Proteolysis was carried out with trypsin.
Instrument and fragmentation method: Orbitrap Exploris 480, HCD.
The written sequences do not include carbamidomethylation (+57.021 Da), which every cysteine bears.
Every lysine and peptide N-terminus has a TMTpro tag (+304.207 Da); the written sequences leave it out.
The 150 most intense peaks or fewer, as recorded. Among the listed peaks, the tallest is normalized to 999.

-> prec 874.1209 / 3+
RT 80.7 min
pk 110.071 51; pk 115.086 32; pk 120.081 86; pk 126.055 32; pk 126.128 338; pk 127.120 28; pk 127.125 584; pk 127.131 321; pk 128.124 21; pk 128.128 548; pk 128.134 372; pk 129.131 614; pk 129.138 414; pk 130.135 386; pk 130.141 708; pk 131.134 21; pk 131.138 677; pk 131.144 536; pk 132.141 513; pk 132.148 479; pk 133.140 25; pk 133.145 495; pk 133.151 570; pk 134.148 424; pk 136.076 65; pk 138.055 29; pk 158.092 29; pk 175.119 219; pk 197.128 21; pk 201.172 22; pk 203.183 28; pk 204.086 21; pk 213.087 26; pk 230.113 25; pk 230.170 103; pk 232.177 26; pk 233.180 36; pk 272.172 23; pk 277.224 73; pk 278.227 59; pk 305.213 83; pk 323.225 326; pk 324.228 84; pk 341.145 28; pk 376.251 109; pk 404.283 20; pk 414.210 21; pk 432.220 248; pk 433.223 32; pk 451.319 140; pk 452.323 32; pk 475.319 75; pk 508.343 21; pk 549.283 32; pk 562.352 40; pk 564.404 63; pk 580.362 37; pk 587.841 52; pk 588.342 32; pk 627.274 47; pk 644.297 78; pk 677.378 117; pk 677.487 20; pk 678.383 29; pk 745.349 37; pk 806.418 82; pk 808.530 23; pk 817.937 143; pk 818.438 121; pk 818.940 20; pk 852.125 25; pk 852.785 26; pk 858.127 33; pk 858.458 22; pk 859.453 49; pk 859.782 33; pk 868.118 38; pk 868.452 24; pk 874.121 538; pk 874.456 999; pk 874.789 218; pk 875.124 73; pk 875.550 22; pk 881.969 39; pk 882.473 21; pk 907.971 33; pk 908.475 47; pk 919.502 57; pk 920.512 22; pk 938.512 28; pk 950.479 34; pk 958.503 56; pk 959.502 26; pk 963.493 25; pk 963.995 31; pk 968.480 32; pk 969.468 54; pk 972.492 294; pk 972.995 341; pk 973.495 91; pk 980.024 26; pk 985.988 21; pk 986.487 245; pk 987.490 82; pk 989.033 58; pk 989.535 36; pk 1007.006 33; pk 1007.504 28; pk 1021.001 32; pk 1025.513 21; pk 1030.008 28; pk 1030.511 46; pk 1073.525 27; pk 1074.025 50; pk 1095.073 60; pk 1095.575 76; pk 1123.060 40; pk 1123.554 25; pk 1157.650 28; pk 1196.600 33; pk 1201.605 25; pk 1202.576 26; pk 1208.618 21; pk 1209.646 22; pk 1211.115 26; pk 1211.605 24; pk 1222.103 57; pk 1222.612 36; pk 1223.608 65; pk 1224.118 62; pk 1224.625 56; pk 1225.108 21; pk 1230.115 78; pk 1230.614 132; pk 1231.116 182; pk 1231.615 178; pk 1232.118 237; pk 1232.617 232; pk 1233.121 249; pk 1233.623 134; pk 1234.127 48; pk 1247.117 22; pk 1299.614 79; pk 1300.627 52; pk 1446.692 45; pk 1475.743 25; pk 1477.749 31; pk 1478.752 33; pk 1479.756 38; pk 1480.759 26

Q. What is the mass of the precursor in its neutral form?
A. 2619.341 Da = 3 × (m/z − 1.00728).

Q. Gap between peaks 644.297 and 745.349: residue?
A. The gap comes to 101.052. The residue that fits is threonine (T), residue mass 101.048.

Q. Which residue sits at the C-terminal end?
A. Arginine, symbol R.

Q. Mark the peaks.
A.
* 175.119 = y1
* 432.220 = y3
* 644.297 = y5
* 745.349 = y6
* 986.487 = y8
* 1299.614 = y11
* 1446.692 = y12
* 907.971 = y15 2+
* 972.492 = y16 2+
* 1030.008 = y17 2+
* 1073.525 = y18 2+
* 1123.060 = y19 2+
* 376.251 = b1
* 475.319 = b2
* 562.352 = b3
* 677.378 = b4
* 806.418 = b5
* 919.502 = b6
* 587.841 = b8 2+
* 817.937 = b12 2+
* 881.969 = b13 2+
* 938.512 = b14 2+
* 989.033 = b15 2+
* 1095.073 = b17 2+
* 158.092 = y1-NH3
* 414.210 = y3-H2O
* 627.274 = y5-NH3
* 968.480 = y8-H2O
* 969.468 = y8-NH3
* 963.493 = y16-H2O 2+
* 1021.001 = y17-H2O 2+
* 1157.650 = b8-NH3
* 980.024 = b15-H2O 2+
* 868.118 = prec-H2O 3+
* 874.121 = prec 3+
* 213.087 = PD internal
* 341.145 = PDQ internal
* 120.081 = immonium F
* 305.213 = cleaved tag
* 126.128 = tag reporter
* 127.120 = tag reporter
* 127.125 = tag reporter
* 127.131 = tag reporter
* 128.124 = tag reporter
* 128.128 = tag reporter
* 128.134 = tag reporter
* 129.131 = tag reporter
* 129.138 = tag reporter
* 130.135 = tag reporter
* 130.141 = tag reporter
* 131.134 = tag reporter
* 131.138 = tag reporter
* 131.144 = tag reporter
* 132.141 = tag reporter
* 132.148 = tag reporter
* 133.140 = tag reporter
* 133.145 = tag reporter
* 133.151 = tag reporter
* 134.148 = tag reporter
* 433.223 = y3 iso1
* 588.342 = b8 2+ iso1
* 678.383 = b4 iso1
* 818.438 = b12 2+ iso1
* 818.940 = b12 2+ iso2
* 868.452 = prec-H2O 3+ iso1
* 874.456 = prec 3+ iso1
* 874.789 = prec 3+ iso2
* 875.124 = prec 3+ iso3
* 882.473 = b13 2+ iso1
* 908.475 = y15 2+ iso1
* 920.512 = b6 iso1
* 963.995 = y16-H2O 2+ iso1
* 972.995 = y16 2+ iso1
* 973.495 = y16 2+ iso2
* 987.490 = y8 iso1
* 989.535 = b15 2+ iso1
* 1030.511 = y17 2+ iso1
* 1074.025 = y18 2+ iso1
* 1095.575 = b17 2+ iso1
* 1123.554 = y19 2+ iso1
* 1300.627 = y11 iso1

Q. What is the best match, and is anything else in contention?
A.
1. AVSN(+0.98)EIVRFPTDQLTPDQER (0.99)

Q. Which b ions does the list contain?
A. b1, b2, b3, b4, b5, b6, b8, b12, b13, b14, b15 and b17.

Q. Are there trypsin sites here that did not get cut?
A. Yes, 1: after R8.